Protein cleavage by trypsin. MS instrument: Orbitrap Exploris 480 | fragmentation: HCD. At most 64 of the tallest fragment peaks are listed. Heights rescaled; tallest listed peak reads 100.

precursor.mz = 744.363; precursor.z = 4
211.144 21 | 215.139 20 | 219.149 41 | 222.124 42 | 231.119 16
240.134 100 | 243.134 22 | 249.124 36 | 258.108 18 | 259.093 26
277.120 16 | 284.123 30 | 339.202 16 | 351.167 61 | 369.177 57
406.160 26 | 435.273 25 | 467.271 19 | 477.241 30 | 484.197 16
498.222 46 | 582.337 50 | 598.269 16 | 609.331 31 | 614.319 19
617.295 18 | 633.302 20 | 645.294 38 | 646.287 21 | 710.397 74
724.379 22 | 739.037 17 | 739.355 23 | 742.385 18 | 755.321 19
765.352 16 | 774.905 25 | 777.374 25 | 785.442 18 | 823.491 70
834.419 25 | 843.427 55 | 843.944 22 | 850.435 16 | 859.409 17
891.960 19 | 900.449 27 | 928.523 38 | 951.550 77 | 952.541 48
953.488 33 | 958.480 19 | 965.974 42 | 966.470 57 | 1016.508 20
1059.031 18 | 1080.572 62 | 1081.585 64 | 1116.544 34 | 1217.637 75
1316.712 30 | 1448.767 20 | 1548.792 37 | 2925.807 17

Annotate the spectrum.
222.124 = b2-H2O+, 240.134 = b2+, 249.124 = internal-EF-CO, 258.108 = internal-EQ, 259.093 = internal-EE, 277.120 = internal-EF, 351.167 = b3-H2O+, 369.177 = b3+, 406.160 = internal-EEF, 435.273 = y3+, 484.197 = internal-MNHT, 498.222 = b4+, 582.337 = y4+, 609.331 = y9++, 617.295 = a5+, 645.294 = b5+, 710.397 = y5+, 724.379 = y11++, 774.905 = y12++, 823.491 = y6+, 834.419 = y13-H2O++, 843.427 = y13++, 900.449 = y14++, 951.550 = y7+, 965.974 = y15++, 966.470 = y15++ M+1, 1059.031 = y17++, 1080.572 = y8+, 1217.637 = y9+, 1316.712 = y10+, 1548.792 = y12+

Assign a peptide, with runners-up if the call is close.
1. (-17.03)-QKEEFVNSVMNHTMVHEQLQFFLR (prob. 0.99)

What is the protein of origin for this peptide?
Citrate synthase (gltA, Q1LKG8), residues 104 to 127.

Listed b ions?
b2, b3, b4 and b5.

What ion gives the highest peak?
Peak m/z 240.134 -> b2+: the first 2 residues (QK), charge 1+.